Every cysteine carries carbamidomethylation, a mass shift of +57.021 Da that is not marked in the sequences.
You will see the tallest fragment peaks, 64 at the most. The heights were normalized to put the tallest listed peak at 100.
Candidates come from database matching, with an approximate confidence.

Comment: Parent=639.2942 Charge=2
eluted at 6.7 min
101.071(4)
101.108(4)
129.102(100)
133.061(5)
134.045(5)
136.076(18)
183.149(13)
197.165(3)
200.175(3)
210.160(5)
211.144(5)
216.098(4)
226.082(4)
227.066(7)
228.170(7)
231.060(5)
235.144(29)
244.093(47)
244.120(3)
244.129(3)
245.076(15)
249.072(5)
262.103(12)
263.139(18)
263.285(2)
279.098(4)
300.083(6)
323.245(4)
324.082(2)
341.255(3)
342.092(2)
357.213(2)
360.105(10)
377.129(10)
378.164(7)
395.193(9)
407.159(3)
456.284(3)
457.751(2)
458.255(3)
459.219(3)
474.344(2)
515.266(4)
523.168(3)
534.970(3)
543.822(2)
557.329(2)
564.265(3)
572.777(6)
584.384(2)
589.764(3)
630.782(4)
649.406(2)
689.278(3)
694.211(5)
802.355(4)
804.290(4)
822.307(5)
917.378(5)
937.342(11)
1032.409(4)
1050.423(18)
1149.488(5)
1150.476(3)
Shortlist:
1) KVIDKTGGDDDD: very high
Modifications: none | Molecular formula: C51H84N14O24 | Theoretical neutral mass: 1276.5783 Da | Mass error: -3.5 ppm | Intensity explained: 25% | Cleavages seen: 8 of 11 | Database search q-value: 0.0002
Fragment annotation: 1050.423 is y10; 937.342 is y9; 228.170 is b2; 572.777 is b11 2+; 249.072 is y2; 211.144 is b2-NH3; 134.045 is y1; 210.160 is b2-H2O; 822.307 is y8; 694.211 is y7; 231.060 is y2-H2O; 1149.488 is y11; 804.290 is y8-H2O; 1032.409 is y10-H2O; 101.108 is a1; 216.098 is TGG internal; 630.782 is parent-NH3 2+; 515.266 is b10 2+; 323.245 is b3-H2O; 456.284 is b4; 200.175 is a2; 341.255 is b3; 564.265 is b11-NH3 2+; 584.384 is b5; 357.213 is IDK internal; 457.751 is b9 2+

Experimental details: The sample was obtained from Salmo salar. Sample details: material: blood serum. The proteins were cleaved with trypsin. Acquisition details: instrument Q Exactive, fragmentation HCD.